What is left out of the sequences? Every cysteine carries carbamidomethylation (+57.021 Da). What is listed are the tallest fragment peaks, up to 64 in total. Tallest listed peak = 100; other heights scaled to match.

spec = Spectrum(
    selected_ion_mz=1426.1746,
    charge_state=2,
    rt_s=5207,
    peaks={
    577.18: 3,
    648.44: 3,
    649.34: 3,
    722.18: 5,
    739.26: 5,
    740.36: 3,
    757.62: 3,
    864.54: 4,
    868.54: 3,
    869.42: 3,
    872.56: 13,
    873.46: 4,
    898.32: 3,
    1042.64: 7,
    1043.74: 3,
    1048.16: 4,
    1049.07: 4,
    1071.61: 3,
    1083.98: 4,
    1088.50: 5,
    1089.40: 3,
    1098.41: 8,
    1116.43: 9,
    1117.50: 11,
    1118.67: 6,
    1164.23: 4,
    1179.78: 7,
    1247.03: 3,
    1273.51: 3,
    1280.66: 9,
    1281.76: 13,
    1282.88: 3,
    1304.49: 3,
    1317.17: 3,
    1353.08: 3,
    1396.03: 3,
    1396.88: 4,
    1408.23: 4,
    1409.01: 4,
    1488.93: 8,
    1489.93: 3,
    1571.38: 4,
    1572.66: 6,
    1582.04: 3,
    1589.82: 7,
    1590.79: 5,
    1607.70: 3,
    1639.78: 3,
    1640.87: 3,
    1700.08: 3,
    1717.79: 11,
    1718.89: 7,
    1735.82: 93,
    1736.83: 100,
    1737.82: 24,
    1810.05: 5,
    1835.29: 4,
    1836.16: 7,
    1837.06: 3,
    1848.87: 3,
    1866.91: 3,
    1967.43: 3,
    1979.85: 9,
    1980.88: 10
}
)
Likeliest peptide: SMSGYCAPYVPGWDTHGLPIETALTK
Match confidence: 99%
Molecular formula: C128H191N31O39S2; Matched intensity: 61%; Taxon: Thermaerobacillus caldiproteolyticus; Measured neutral mass: 2850.335 Da
What each peak is: y8 at 872.56, y10 at 1042.64, y11 at 1179.78, y12 at 1280.66, y14 at 1582.04, y16 at 1735.82, y16(2+) at 868.54, y19(2+) at 1048.16, y24(2+) at 1317.17, b10 at 1116.43, b17 at 1866.91, b18 at 1979.85, y16-18 at 1717.79, b7-18 at 739.26, b10-18 at 1098.41, b17-18 at 1848.87, a10 at 1088.50, b7-18+i at 740.36, y8+i at 873.46, y10+i at 1043.74, y16+i at 1736.83, b18+i at 1980.88

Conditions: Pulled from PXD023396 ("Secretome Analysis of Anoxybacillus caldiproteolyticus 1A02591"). organism=Thermaerobacillus caldiproteolyticus. Conditions of this sample: strain: 1A02591; material: culture supernatant (secretome); medium: casein medium (0.3% casein, 0.2% yeast extract, artificial seawater, pH 7.5); time: 12 h growth at 55°C; extract: TCA/acetone precipitated proteins, trypsin digest; genome: JAEILW000000000. Digestion enzyme: trypsin. Acquired on LTQ Orbitrap Elite with CID. Fragment m/z values are accurate only to about 0.5.